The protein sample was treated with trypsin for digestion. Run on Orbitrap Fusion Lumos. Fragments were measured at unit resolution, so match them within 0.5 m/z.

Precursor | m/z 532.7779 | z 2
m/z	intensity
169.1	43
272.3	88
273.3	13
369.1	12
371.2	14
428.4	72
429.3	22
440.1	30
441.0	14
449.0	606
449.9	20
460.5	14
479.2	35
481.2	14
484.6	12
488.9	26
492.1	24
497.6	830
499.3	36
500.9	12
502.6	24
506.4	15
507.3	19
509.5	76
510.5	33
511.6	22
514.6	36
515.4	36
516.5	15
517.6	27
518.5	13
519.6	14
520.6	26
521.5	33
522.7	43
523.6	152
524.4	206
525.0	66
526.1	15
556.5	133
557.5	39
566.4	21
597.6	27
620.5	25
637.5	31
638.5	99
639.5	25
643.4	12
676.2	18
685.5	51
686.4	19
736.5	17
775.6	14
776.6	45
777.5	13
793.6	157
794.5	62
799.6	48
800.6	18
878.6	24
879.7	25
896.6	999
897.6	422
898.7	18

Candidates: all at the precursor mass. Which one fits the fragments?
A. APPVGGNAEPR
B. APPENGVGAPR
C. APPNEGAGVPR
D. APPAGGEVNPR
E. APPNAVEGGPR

C. Totals of matched b and y ions: 9 for A, 11 for B, 15 for C, 7 for D and 10 for E.

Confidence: near certain
Peak annotations: y2 +PR (272.3), y4 +GV (428.4), y6 +GA (556.5), y7 +E (685.5), y8 +N (799.6), y9 +P (896.6), y9++ (449.0), y10++ +P (497.6), b2 +AP (169.1), b5 +PNE (509.5), b6 +G (566.4), b7 +A (637.5), b9 +GV (793.6), y9-H2O (878.6), b9-NH3 (776.6), p-H2O++ (523.6), y4 M+1 (429.3), b5 M+1 (510.5), y6 M+1 (557.5), y7 M+1 (686.4), b9-NH3 M+1 (777.5), b9 M+1 (794.5), y8 M+1 (800.6), y9 M+1 (897.6)